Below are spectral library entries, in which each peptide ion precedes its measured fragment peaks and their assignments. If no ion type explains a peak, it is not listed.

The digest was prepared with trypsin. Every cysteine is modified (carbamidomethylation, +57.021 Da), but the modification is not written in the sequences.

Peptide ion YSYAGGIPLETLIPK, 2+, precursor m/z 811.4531
244.167 10 y2
340.186 11 internal-PLE
396.162 20 b3-H2O
414.172 10 b3
441.237 8 internal-PLET
455.786 8 y8++
554.320 40 internal-PLETL
571.258 6 a6
571.381 6 y5
581.234 11 b6-H2O
599.250 9 b6
667.404 38 internal-PLETLI
684.340 15 a7
694.325 9 b7-H2O
712.331 9 b7
809.392 9 b8
910.566 100 y8
1080.673 5 y10
1137.686 38 y11
1208.732 21 y12
Confidence: very likely
Other candidates: YSYAGGIPLETLLPK | long shot

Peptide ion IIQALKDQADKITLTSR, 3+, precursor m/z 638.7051
199.182 13 a2
363.197 21 y3
476.280 22 y4
559.310 13 y5-H2O
566.814 15 y10++
577.329 89 y5
601.008 14 y16+++
624.331 30 y11++
688.380 63 y12++
690.413 56 y6
744.924 48 y13++
780.442 73 y14++
818.502 42 y7
835.459 100 y15-H2O++
844.467 47 y15++
933.533 23 y8
1004.575 26 y9
1132.621 25 y10
1247.654 34 y11
Confidence: near certain